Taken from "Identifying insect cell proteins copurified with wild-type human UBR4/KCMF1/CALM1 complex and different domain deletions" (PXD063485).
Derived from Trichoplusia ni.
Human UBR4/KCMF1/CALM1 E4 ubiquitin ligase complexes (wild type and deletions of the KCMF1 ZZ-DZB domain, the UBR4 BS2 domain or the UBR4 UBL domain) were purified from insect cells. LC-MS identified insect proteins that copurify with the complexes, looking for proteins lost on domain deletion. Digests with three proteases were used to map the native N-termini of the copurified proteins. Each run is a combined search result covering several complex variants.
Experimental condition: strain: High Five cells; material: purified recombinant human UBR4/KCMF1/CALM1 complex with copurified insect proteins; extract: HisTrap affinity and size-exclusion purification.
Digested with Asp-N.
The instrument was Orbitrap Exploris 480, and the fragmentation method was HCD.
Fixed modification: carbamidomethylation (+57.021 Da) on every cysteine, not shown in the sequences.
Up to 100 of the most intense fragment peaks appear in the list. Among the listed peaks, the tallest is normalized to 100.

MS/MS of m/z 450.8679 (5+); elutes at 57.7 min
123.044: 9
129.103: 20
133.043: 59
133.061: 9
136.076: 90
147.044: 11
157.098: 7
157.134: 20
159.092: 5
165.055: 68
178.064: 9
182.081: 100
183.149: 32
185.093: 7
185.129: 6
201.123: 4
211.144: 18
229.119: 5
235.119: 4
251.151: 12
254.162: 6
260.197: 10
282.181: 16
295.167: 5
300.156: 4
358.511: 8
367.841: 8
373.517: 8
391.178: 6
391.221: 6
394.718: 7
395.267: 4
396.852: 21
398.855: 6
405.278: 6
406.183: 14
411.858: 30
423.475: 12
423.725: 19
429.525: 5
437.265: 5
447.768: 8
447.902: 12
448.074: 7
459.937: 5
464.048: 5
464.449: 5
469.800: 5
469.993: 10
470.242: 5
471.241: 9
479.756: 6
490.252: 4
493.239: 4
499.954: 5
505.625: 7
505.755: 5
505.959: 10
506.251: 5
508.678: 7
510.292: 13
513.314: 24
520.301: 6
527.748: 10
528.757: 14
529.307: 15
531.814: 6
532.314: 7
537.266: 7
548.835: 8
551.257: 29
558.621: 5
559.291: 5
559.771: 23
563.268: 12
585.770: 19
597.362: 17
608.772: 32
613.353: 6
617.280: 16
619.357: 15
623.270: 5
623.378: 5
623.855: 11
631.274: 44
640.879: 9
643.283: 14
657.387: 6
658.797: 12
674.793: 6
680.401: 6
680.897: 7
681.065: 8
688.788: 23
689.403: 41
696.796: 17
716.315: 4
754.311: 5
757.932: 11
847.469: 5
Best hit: PLAIDLLHPSPASEKRKHKL
Certainty: 99%
Bonds covered: 14 of 19 | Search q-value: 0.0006 | From protein: 40S ribosomal protein S27 (LOC113499356, A0A7E5W4Q2) | Position in protein: 2-21 | Species: Trichoplusia ni | Measured neutral mass: 2249.303 Da | Termini: one end was not made by the enzyme | Order not shown by the fragments: P1-L2, K15-H18, K19-L20
Assignments:
* 260.20 = y2
* 405.28 = y6++
* 469.80 = y7++
* 513.31 = y8++
* 548.84 = y9++
* 597.36 = y10++
* 640.88 = y11++
* 689.40 = y12++
* 459.94 = y12+++
* 757.93 = y13++
* 505.63 = y13+++
* 619.36 = y16+++
* 211.14 = b2
* 282.18 = b3
* 395.27 = b4
* 510.29 = b5
* 623.38 = b6
* 437.27 = b8++
* 529.31 = b10++
* 613.35 = b12++
* 680.40 = y12-H2O++
* 680.90 = y12-NH3++
* 520.30 = b10-H2O++
* 183.15 = a2
* 300.16 = internal AID
* 505.96 = y13+++ 13C